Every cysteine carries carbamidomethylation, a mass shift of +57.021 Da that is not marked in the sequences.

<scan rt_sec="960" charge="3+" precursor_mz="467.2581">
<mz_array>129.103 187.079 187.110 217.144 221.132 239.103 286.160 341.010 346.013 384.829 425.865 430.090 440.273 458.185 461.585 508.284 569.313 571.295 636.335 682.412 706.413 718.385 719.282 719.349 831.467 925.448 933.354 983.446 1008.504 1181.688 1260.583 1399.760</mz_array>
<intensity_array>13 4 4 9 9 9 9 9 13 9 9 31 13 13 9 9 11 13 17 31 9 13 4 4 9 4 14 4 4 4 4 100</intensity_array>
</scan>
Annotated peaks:
- 440.273: y3
- 569.313: y4
- 682.412: y5
- 508.284: y7^2
- 571.295: b4
- 286.160: b4^2
- 718.385: b5
- 831.467: b6
- 129.103: y1-H2O
- 461.585: parent-NH3^3
- 1399.760: parent
Proposed peptide: RLDWFIEHRK (almost certain)
Modified residues: none
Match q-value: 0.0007
Measured neutral mass: 1398.752 Da

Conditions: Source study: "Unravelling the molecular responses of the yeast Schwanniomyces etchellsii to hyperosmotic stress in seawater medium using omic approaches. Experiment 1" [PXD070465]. The sample: organism: Schwanniomyces etchellsii; strain: CECT 11406; material: yeast cells. Cleavage enzyme: trypsin. Note that the instrument was TripleTOF 6600+.